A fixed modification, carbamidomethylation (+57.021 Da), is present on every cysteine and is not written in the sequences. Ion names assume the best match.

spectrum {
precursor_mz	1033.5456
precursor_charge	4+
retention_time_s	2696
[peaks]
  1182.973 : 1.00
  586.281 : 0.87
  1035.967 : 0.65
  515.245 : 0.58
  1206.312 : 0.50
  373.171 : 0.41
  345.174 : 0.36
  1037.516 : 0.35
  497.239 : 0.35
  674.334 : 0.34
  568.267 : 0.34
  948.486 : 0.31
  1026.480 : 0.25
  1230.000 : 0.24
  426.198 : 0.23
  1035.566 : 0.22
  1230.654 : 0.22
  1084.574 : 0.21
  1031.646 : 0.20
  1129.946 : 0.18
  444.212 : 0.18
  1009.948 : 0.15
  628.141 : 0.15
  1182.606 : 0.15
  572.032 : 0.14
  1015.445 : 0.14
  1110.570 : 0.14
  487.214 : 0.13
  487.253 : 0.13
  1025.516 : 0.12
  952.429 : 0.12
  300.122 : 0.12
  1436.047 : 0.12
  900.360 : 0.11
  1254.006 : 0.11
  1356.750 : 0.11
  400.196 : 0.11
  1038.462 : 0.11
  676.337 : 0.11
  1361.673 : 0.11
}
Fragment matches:
674.33 y6
948.49 y18++
1206.31 y34+++
1230.00 y35+++
373.17 b4
444.21 b5
515.25 b6
586.28 b7
400.20 y8-NH3++
426.20 b5-H2O
497.24 b6-H2O
568.27 b7-H2O
345.17 a4
487.25 a6
Ranked matches:
- SADVAAAPVVTEKPITDKEVTIPTPVAEKEEVAAPVSDEK: 60%
- something else: 40%
Precursor neutral mass: 4130.153 Da

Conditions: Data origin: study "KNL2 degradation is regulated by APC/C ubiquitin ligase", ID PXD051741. Sample species: Arabidopsis thaliana. GS-tagged KNL2 was affinity-purified on IgG magnetic beads from PSB-D cell extracts, separated by SDS-PAGE, and the gel lanes were sliced and digested in-gel with trypsin. Peptides were run on a C18 nanoLC coupled to a maXis plus UHR-QTOF with DDA and CID. Protease: trypsin. Instrument of acquisition: maXis.